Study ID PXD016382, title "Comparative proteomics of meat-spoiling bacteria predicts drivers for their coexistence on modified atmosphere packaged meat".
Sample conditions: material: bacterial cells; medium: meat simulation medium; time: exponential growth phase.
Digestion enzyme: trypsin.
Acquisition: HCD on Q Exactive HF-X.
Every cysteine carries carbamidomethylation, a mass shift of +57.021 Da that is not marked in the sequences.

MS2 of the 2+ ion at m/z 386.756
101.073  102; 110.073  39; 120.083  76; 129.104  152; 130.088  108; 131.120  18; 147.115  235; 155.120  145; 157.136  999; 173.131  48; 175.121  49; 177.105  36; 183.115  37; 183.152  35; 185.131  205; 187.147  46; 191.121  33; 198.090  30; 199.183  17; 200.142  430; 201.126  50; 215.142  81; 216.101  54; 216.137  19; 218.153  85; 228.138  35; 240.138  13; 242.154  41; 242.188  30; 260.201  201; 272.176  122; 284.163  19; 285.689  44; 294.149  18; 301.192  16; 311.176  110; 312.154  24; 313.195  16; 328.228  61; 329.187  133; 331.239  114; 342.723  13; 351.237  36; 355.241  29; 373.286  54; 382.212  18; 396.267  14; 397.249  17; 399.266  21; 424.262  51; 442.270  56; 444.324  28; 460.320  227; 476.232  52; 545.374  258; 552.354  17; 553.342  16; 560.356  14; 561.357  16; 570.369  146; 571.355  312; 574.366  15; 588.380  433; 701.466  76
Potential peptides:
1. ALQSILK, 90%
Modifications: none; Calculated monoisotopic mass: 771.4854 Da; Explained intensity: 66%; Cleavages seen: 6 of 6; Order taken from the database: none
Ion assignments: 157.136 (a(2)) | 588.380 (y(5)) | 571.355 (y(5)-NH3) | 147.115 (y(1)) | 460.320 (y(4)) | 185.131 (b(2)) | 260.201 (y(2)) | 129.104 (y(1)-H2O) | 570.369 (y(5)-H2O) | 329.187 (internal LQS) | 311.176 (internal LQS-H2O) | 130.088 (y(1)-NH3) | 101.073 (imm(Q)) | 701.466 (y(6)) | 442.270 (internal LQSI) | 216.101 (internal QS) | 373.286 (y(3)) | 201.126 (internal SI) | 173.131 (internal SI-CO) | 285.689 (y(5)-H2O++) | 242.154 (internal LQ) | 183.115 (internal SI-H2O) | 351.237 (y(6)++) | 198.090 (internal QS-H2O) | 242.188 (y(2)-H2O) | 382.212 (b(4)-H2O) | 313.195 (b(3)) | 342.723 (y(6)-NH3++)